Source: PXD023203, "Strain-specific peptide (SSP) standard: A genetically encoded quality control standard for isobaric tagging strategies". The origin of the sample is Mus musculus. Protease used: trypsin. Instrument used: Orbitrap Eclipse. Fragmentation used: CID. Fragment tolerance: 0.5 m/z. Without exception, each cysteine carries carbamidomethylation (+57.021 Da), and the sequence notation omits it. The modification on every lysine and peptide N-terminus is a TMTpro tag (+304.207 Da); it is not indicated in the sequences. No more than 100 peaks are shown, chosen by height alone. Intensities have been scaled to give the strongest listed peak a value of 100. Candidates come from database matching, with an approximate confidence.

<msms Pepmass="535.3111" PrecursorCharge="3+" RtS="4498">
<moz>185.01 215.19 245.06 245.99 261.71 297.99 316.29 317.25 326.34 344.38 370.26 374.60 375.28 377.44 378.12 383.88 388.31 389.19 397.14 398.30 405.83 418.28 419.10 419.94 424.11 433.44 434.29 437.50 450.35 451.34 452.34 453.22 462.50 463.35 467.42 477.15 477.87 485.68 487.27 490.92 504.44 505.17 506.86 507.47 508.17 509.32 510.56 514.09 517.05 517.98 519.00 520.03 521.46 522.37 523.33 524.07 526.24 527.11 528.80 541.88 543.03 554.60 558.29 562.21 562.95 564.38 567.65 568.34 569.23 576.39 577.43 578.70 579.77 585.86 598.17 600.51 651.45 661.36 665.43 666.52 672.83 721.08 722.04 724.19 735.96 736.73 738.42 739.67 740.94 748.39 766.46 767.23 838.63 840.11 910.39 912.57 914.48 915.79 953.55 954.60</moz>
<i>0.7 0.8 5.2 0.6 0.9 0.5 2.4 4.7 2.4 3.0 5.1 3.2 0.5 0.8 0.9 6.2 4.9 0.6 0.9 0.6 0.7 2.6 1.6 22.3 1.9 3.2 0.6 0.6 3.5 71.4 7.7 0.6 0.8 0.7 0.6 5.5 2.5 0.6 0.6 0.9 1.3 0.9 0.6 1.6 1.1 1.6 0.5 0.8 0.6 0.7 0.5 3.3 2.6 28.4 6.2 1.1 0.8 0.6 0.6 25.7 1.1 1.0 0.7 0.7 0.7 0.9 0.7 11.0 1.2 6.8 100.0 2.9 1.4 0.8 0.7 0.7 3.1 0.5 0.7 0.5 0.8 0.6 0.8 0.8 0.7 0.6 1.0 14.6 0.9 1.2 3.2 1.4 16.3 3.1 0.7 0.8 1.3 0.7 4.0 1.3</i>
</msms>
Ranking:
1) LSAYVDEAK (0.99)
Modified residues: only the fixed ones | Elemental formula: C60[13C]14H120N12[15N]4O22 | Precursor mass error: +0.0 ppm | Explained intensity: 67% | Bonds covered: 7 of 8 | Taxon: Mus musculus | Measured neutral mass: 1602.911 Da
What each peak is:
577.43 b8(2+)
451.34 y1
522.37 y2
419.94 b5(2+)
838.63 b5
568.34 b8-18(2+)
452.34 y1 13C
576.39 b3
523.33 y2 13C
383.88 y4(2+)
370.26 b4(2+)
953.55 b6
766.46 y4
651.45 y3
418.28 b1
326.34 y3(2+)
954.60 b6 13C